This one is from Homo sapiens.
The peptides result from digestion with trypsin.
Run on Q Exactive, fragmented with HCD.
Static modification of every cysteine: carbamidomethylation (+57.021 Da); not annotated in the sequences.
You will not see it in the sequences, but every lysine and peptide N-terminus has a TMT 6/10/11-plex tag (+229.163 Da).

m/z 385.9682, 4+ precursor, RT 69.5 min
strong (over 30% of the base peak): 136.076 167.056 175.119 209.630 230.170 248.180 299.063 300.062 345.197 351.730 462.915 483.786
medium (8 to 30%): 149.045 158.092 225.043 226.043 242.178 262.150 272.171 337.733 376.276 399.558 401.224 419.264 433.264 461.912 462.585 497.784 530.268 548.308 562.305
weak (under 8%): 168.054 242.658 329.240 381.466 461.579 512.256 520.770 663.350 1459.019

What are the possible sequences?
{"DKYEESRR": "98%"}

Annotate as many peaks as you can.
y3(2+): 209.630
intact tag: 230.170
y1: 175.119
immonium Y: 136.076
b1: 345.197
b2(2+): 351.730
b3(2+): 433.264
b4(2+): 497.784
y3-17: 401.224
y4-17: 530.268
y7(3+): 399.558
b5(2+): 562.305
y1-17: 158.092
p-18(4+): 381.466

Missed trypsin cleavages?
The sequence shows 2: after K2 and R7.